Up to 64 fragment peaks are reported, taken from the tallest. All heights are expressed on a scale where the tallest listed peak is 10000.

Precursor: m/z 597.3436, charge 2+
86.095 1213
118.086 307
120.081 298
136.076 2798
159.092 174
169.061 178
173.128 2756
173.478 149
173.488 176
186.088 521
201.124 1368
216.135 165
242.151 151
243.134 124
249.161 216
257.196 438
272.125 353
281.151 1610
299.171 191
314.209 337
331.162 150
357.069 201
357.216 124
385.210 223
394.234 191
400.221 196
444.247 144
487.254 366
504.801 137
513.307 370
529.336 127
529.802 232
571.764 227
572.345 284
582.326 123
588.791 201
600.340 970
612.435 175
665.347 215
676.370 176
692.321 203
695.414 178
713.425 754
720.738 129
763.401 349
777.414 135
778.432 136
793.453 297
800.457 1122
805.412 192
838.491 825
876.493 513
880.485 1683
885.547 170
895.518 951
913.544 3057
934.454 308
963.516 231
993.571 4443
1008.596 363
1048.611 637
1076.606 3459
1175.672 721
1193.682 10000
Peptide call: SILSKDGVLYV, probability 99%
Mods: none | Molecular formula: C55H92N12O17 | Calculated monoisotopic mass: 1192.6703 Da | Precursor mass error: +1.9 ppm | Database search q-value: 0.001 | Source protein: Anaphase-promoting complex subunit 1 (ANAPC1, Q9H1A4) | Protein positions: 1689-1699 | Organism: Homo sapiens | Observed mass: 1192.673 Da | Order not fixed by the main ion series: S1-I2, D6-V8
Ions assigned: 1193.682 (prec) | 993.571 (y9) | 1076.606 (b10) | 913.544 (b9) | 136.076 (imm(Y)) | 173.128 (a2) | 880.485 (y8) | 281.151 (y2) | 201.124 (b2) | 86.095 (imm(L/I)) | 800.457 (b8) | 895.518 (b9-H2O) | 1048.611 (a10) | 272.125 (int. DGV) | 314.209 (b3) | 118.086 (y1) | 793.453 (y7) | 529.802 (b10-H2O^2) | 385.210 (int. DGVL) | 665.347 (y6) | 400.221 (int. KDGV) | 394.234 (y3) | 885.547 (a9) | 216.135 (int. SK) | 331.162 (int. SKD) | 444.247 (int. LSKD) | 529.336 (b5)

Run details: The sample analysed here came from Homo sapiens. Sample details: run type: fraction series; strain: SK-N-MC expressing HLA-A*02:01; material: cells; health: Ewing sarcoma; treatment: untreated; extract: HLA class I peptides (bb7.2 immunoprecipitation); fraction: 7. These are peptides measured without any protease digest. Instrument | Orbitrap Fusion.